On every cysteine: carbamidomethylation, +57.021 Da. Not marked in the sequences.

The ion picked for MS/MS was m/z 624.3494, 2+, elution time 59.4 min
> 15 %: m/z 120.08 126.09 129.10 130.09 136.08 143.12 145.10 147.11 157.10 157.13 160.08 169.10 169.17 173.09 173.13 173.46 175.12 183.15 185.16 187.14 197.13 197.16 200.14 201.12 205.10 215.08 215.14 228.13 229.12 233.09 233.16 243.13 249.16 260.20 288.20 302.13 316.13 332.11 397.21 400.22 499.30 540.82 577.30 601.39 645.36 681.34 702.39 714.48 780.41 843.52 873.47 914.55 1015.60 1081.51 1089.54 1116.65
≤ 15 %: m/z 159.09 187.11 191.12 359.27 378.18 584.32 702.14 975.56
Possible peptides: {"MTTAEIIEVIK": 0.99}
Chemical formula: C55H98N12O18S; Calculated mass: 1246.6843 Da; Mass error: -0.0 ppm; Matched intensity: 37%; Cleavages seen: 9 of 10; Observed mass: 1246.684 Da; Residues the ladder does not order: I7-E8
Peak annotations: 1015.60 y9 | 129.10 y1-H2O | 205.10 a2 | 843.52 y7 | 914.55 y8 | 233.09 b2 | 147.11 y1 | 601.39 y5 | 714.48 y6 | 316.13 b3-H2O | 1116.65 y10 | 215.08 b2-H2O | 260.20 y2 | 499.30 y9-H2O++ | 130.09 y1-NH3 | 302.13 int TAE | 359.27 y3

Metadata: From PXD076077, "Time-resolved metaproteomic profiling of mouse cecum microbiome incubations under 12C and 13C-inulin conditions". Proteolytic enzyme: trypsin. Instrument: Orbitrap Fusion (fragmentation by HCD).